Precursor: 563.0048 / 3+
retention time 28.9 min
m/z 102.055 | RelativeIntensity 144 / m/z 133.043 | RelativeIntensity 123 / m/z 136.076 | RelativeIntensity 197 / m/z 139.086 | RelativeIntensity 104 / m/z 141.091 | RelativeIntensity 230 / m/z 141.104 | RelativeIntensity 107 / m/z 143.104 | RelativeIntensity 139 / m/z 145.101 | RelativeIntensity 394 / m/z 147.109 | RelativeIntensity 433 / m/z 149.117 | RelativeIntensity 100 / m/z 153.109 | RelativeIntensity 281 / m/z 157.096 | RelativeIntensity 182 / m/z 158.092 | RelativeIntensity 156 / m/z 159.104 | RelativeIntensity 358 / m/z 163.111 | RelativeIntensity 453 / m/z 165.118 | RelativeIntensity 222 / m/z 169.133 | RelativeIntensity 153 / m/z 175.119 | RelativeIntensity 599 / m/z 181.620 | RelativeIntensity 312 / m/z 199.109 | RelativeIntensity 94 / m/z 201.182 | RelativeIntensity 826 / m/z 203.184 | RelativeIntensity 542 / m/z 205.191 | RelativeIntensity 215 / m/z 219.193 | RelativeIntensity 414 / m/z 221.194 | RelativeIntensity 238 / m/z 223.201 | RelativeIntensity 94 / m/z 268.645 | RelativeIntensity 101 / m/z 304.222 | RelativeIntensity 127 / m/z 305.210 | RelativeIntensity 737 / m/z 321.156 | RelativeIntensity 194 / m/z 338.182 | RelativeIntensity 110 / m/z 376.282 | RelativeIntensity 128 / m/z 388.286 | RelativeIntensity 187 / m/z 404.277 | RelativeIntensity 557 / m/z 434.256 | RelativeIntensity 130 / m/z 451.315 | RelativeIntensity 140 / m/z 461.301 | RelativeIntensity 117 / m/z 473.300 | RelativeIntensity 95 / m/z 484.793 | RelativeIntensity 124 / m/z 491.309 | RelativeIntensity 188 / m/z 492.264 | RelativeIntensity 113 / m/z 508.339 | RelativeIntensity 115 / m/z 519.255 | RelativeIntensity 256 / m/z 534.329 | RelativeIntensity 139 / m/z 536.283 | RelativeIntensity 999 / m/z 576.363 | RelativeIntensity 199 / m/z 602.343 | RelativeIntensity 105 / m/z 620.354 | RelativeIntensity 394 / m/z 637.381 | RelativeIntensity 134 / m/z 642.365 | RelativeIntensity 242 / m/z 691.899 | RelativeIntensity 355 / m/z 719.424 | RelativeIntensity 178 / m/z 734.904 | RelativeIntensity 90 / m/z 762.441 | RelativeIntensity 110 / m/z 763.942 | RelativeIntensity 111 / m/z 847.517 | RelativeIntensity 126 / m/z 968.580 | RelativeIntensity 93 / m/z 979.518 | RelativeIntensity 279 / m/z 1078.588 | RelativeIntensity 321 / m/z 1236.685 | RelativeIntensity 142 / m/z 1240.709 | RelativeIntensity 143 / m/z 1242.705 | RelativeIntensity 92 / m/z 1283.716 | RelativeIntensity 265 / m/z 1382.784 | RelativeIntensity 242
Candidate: [iTRAQ8plex]-VSEVK[iTRAQ8plex]PTYR (99%)
PTMs: an iTRAQ 8-plex tag on the N-terminus and an iTRAQ 8-plex tag on K5; Monoisotopic mass: 1685.9926 Da; Mass error: -0.0 ppm; Bond coverage: 7 of 8; Observed mass: 1685.993 Da; Order not shown by the fragments: P6-T7
Fragment annotation:
* 102.06 = imm E
* 136.08 = imm Y
* 158.09 = y1-NH3
* 175.12 = y1
* 268.65 = y4^2+
* 305.21 = tag ion
* 321.16 = y2-NH3
* 338.18 = y2
* 376.28 = a1
* 404.28 = b1
* 473.30 = b2-H2O
* 484.79 = y5^2+
* 491.31 = b2
* 519.26 = y4-NH3
* 534.33 = y6^2+
* 536.28 = y4
* 576.36 = b5^2+
* 602.34 = b3-H2O
* 620.35 = b3
* 642.37 = y8^2+
* 719.42 = b4
* 968.58 = y5
* 1283.72 = y8

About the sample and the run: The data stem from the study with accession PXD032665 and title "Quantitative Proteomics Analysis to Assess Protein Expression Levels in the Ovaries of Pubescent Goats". Organism: Capra hircus. The sample: strain: Anhui white goat; material: ovary; itraq mix: prepubertal and pubertal ovaries. Digest: trypsin. The mass spectrometer was Q Exactive HF.